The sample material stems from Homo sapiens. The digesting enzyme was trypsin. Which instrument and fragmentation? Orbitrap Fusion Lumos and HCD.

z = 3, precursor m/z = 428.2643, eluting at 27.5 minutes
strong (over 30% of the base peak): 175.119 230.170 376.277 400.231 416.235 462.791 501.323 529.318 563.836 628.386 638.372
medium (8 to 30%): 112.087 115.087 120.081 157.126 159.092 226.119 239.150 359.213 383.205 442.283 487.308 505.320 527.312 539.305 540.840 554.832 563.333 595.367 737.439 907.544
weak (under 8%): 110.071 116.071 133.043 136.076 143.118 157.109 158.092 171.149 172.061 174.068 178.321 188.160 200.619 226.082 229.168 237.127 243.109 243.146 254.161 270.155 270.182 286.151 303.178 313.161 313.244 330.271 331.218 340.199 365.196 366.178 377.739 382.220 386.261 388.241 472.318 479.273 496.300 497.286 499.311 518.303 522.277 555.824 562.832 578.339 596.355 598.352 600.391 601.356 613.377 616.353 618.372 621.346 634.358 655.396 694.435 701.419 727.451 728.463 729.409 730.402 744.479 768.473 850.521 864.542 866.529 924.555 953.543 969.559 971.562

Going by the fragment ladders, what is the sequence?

Given a precursor m/z of 428.2643 and a charge of 3+, the neutral mass equals 1281.771 Da.

y ions: C-terminus first, starting mass water plus a proton (19.018):
y1 175.119: +156.101 = R
y2 303.178: +128.059 = Q
y3 400.231: +97.053 = P
y5 655.396: +255.165 = a mass that would fit R + V
End of the y ladder to MH+: 627.38 = unidentified residues

b series, N-terminal residue first, counted from a proton (1.007):
b1 359.213: +358.206 = E with the terminal +229.16
b2 416.235: +57.022 = G
b3 529.318: +113.083 = L/I
b4 628.386: +99.068 = V
b5 727.451: +99.065 = V

Joining the ladders at b 727.451 and y 400.231: 156.10 = R

Spectrum assigned to [TMT6plex]-EGLVVRPQR (calc. 1281.772 Da). The steps do not tell L from I, so the letters chosen there are not shown by the ladders.

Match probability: 0.99
Annotation: 529.32: b3 | 230.17: tag ion | 400.23: y3 | 416.24: b2 | 638.37: y5-NH3 | 628.39: b4 | 175.12: y1 | 501.32: a3 | 462.79: y8^2+ | 539.31: y4-NH3 | 737.44: y6-NH3 | 383.21: y3-NH3 | 907.54: y8-NH3 | 359.21: b1 | 226.12: int PQ | 442.28: b6^2+ | 112.09: imm. R-NH3 | 600.39: a4 | 727.45: b5 | 331.22: a1 | 382.22: y3-H2O | 303.18: y2 | 200.62: y3^2+ | 158.09: y1-NH3 | 286.15: y2-NH3 | 866.53: b6-NH3 | 254.16: int RP | 377.74: y6^2+ | 388.24: a2 | 270.16: y4-NH3^2+ | 850.52: y7-NH3 | 655.40: y5 | 157.11: y1-H2O | 270.18: int GLV